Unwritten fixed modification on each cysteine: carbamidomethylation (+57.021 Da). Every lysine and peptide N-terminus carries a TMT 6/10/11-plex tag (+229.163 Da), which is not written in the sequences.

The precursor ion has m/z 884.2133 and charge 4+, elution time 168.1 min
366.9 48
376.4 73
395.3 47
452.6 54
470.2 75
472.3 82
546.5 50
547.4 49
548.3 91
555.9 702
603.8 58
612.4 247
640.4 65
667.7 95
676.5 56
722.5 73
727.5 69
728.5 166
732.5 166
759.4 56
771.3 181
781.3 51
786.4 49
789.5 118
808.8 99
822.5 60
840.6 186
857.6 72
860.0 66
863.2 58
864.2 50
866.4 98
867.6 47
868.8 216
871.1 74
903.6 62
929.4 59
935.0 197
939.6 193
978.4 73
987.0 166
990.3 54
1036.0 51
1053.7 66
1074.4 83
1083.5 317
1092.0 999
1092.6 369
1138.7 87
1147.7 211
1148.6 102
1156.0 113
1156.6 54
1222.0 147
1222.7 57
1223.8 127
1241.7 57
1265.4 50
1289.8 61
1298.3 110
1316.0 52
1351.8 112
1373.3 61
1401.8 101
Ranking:
1) ELPASLVNGLQPLPAHQENGFSTN[+0.9840]GPSGDK (prob. 0.55)
2) ELPASLVNGLQPLPAHQEN[+0.9840]GFSTNGPSGDK (prob. 0.25)
Localization is not certain.
Neutral mass: 3532.824 Da
Fragment assignments (best match):
366.9 48 y5^2
376.4 73 y1
395.3 47 y6^2
452.6 54 unknown
470.2 75 unknown
472.3 82 b2
546.5 50 unknown
547.4 49 unknown
548.3 91 y3
555.9 702 b9^2
603.8 58 unknown
612.4 247 a4 or b10^2
640.4 65 b4
667.7 95 unknown
676.5 56 unknown
722.5 73 unknown
727.5 69 b5
728.5 166 y19^3
732.5 166 y5
759.4 56 unknown
771.3 181 y20^3
781.3 51 unknown
786.4 49 unknown
789.5 118 y6
808.8 99 y21^3
822.5 60 unknown
840.6 186 b6
857.6 72 unknown
860.0 66 unknown
863.2 58 unknown
864.2 50 unknown
866.4 98 unknown
867.6 47 unknown
868.8 216 unknown
871.1 74 unknown
903.6 62 unknown
929.4 59 y16-H2O^2
935.0 197 unknown
939.6 193 b7
978.4 73 unknown
987.0 166 y17^2
990.3 54 unknown
1036.0 51 unknown
1053.7 66 b8
1074.4 83 unknown
1083.5 317 y19-H2O^2 or y19-NH3^2
1092.0 999 y19^2
1092.6 369 y9
1138.7 87 unknown
1147.7 211 unknown
1148.6 102 unknown
1156.0 113 y20^2
1156.6 54 unknown
1222.0 147 b21^2
1222.7 57 y10-NH3
1223.8 127 b10
1241.7 57 unknown
1265.4 50 b22^2
1289.8 61 unknown
1298.3 110 y23^2
1316.0 52 unknown
1351.8 112 b11
1373.3 61 b24^2
1401.8 101 b25^2

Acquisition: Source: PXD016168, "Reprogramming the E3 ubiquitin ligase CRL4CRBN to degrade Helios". Organism of origin: Homo sapiens. The sample: run type: fraction series; strain: Jurkat; material: cells; health: T-cell acute lymphoblastic leukemia cell line; time: 4 hours; tmt channels: vehicle (DMSO) x3, ALV1 1 µM, ALV2 1 µM; fraction: 24. The digestion used trypsin. MS2 spectra: CID, acquired on Orbitrap Fusion Lumos. The fragment scans are low resolution (about ±0.5 m/z).